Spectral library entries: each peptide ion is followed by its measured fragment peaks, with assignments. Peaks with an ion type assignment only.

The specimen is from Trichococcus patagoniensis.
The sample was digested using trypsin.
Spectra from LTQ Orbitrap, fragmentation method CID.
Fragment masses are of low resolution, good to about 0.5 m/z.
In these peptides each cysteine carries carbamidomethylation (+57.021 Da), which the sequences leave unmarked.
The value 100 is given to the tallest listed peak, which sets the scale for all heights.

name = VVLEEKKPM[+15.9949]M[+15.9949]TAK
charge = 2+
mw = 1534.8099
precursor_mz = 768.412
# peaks
• [1095.32, 23] y9
• [966.20, 42] y8
• [838.25, 43] y7
• [826.17, 38] b7
• [759.29, 100] p-H2O++
• [695.17, 20] b12++
• [669.40, 44] y11++
Confidence: near certain

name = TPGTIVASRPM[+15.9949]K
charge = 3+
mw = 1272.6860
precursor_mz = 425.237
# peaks
• [804.28, 4] y7
• [635.23, 1] y5 iso1
• [634.30, 4] y5
• [586.91, 39] y11++
• [564.17, 5] b11++
• [538.29, 58] y10++
• [509.89, 11] y9++
• [459.19, 6] y8++
• [402.90, 4] y7++
• [391.67, 100] y11+++
• [385.75, 13] y11-H2O+++
• [357.07, 2] b4
• [238.13, 3] b3-H2O
• [199.26, 5] b2
• [171.05, 3] a2
Confidence: near certain

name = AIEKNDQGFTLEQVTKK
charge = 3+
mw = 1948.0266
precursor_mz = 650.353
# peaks
• [1150.40, 13] y10
• [1104.39, 15] b10
• [1003.16, 12] b9
• [947.38, 10] y8 iso1
• [946.35, 53] y8
• [902.18, 11] b16++
• [882.84, 83] y15++
• [856.07, 18] b8
• [846.40, 14] y7 iso1
• [845.24, 26] y7
• [838.15, 9] b15++ or b8-H2O
• [828.67, 12] b15-H2O++
• [818.23, 58] y14++
• [799.36, 10] b7
• [754.42, 100] y13++
• [732.14, 29] y6
• [697.38, 15] y12++
• [673.56, 13] b12++
• [603.35, 13] y5
• [600.18, 10] b11-H2O++
• [575.61, 9] y10++
• [552.81, 9] b10++
• [547.42, 22] y9++
• [473.88, 23] y8++
• [400.08, 7] b7++
• [376.19, 8] y3
Confidence: near certain

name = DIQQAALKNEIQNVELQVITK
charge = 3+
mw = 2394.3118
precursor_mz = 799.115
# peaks
• [1224.51, 6] b11
• [1171.60, 9] y10
• [1125.02, 35] b20++
• [1074.32, 70] b19++
• [1043.52, 7] y9
• [1017.78, 27] b18++
• [982.32, 16] b9
• [968.50, 14] b17++
• [920.64, 7] y16++
• [847.69, 21] b15++
• [830.45, 26] y7
• [783.43, 100] b14++
• [733.79, 19] b13++
• [701.29, 13] y6
• [676.87, 14] b12++
• [614.19, 16] y16+++
Confidence: near certain

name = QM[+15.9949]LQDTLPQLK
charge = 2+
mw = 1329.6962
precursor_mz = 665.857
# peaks
• [828.35, 3] b7-H2O
• [814.41, 10] y7
• [797.35, 5] y7-NH3
• [656.78, 100] p-H2O++
• [631.96, 4] b5
• [598.18, 9] y5
• [485.10, 33] y4
Confidence: near certain

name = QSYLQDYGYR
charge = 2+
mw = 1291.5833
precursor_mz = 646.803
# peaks
• [1077.29, 5] y8
• [881.29, 3] b7-NH3
• [880.49, 2] b7-H2O
• [801.20, 15] y6
• [718.11, 6] b6-NH3
• [717.19, 4] b6-H2O
• [673.26, 25] y5
• [637.80, 100] p-H2O++
• [620.21, 4] b5
• [558.11, 7] y4
• [475.10, 5] b4-NH3
• [395.13, 13] y3
Confidence: near certain